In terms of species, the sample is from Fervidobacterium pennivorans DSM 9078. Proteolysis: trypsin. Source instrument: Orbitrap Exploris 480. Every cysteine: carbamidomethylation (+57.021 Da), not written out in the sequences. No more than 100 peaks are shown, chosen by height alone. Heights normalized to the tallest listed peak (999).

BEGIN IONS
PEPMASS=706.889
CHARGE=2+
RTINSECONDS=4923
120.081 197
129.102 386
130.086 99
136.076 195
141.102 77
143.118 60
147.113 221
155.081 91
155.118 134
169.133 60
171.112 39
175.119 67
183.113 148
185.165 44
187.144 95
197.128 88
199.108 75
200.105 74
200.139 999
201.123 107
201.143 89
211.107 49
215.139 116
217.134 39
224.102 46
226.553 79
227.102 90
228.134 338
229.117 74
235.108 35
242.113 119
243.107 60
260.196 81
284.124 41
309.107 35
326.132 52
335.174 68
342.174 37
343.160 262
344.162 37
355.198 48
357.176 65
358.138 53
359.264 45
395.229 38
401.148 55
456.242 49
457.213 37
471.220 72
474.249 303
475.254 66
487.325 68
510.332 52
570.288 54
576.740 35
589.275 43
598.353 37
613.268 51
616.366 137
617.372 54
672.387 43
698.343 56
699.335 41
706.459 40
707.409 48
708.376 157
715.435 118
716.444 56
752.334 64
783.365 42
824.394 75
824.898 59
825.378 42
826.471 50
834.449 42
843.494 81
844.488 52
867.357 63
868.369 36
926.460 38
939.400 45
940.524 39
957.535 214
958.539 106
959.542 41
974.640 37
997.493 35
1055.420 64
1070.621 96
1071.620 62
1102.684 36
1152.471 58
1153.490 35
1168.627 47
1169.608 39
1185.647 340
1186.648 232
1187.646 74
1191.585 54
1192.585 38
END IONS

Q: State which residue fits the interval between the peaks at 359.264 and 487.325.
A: Observed difference: 128.061. Matching residue: glutamine (Q). Residue mass: 128.059.

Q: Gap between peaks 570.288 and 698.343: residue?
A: A gap of 128.055 fits glutamine (Q), residue mass 128.059.

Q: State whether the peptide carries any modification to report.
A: Nope.

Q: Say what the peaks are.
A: 129.10 (y1-H2O), 130.09 (y1-NH3), 147.11 (y1), 200.14 (a2), 201.12 (int. ID-CO), 201.14 (a2 13C), 211.11 (b2-NH3), 228.13 (b2), 229.12 (int. ID), 243.11 (int. NQ), 260.20 (y2), 326.13 (b3-NH3), 342.17 (int. NQV), 343.16 (b3), 344.16 (b3 13C), 357.18 (int. QVE), 359.26 (y3), 456.24 (b4), 471.22 (int. DLNQ), 487.33 (y4), 570.29 (b5), 598.35 (y5-H2O), 616.37 (y5), 617.37 (y5 13C), 698.34 (b6), 715.44 (y6), 716.44 (y6 13C), 826.47 (y7-NH3), 843.49 (y7), 926.46 (b8), 957.54 (y8), 958.54 (y8 13C), 959.54 (y8 13C2), 1070.62 (y9), 1071.62 (y9 13C), 1168.63 (y10-NH3), 1185.65 (y10), 1186.65 (y10 13C), 1187.65 (y10 13C2)

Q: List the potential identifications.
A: NIDLNQVEQVLK
ID confidence: very high, 99%

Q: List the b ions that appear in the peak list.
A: b2, b3, b4, b5, b6 and b8.

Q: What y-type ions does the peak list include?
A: y1, y2, y3, y4, y5, y6, y7, y8, y9 and y10.

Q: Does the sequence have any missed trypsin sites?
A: None.

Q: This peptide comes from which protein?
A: PLP-dependent enzyme possibly involved in cell wall biogenesis (Ferpe_0596, H9UB33), residues 110 to 121.